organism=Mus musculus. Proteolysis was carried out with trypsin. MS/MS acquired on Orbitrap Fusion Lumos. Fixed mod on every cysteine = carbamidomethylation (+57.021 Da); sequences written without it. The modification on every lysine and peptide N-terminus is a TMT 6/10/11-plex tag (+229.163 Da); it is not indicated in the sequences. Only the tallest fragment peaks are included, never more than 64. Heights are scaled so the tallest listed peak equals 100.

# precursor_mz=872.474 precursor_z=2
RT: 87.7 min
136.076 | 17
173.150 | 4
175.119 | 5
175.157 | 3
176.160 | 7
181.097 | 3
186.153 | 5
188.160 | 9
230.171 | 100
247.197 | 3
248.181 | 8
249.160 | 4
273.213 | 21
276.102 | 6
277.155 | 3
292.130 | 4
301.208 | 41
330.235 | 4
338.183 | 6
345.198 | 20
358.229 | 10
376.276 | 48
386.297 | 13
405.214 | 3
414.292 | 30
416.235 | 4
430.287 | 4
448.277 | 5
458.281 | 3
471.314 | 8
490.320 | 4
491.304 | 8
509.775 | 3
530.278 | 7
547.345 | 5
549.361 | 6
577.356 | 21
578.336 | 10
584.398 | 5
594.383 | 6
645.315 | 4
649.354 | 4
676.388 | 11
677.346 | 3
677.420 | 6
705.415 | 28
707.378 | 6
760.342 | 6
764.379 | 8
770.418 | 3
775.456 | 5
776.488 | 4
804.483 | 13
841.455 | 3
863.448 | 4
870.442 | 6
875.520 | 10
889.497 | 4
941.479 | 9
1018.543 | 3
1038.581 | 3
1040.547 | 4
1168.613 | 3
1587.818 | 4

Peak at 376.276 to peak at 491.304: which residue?
Gap: 115.028 | Match: aspartate (D) | Residue mass: 115.027

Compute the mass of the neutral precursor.
Using (m/z − 1.00728) × 2, the mass is 1742.933 Da.

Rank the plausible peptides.
1. DANFSVYQVDK (0.99)

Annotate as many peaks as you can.
immonium Y 136.076 | whole tag 230.171 | b(1) 345.198 | y(1) 376.276 | b(2) 416.235 | y(2) 491.304 | b(3) 530.278 | a(4) 649.354 | b(4) 677.346 | b(5) 764.379 | b(6) 863.448

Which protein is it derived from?
PH and SEC7 domain-containing protein 3 (Psd3, Q2PFD7), residues 155 to 165.

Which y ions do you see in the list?
y1 and y2.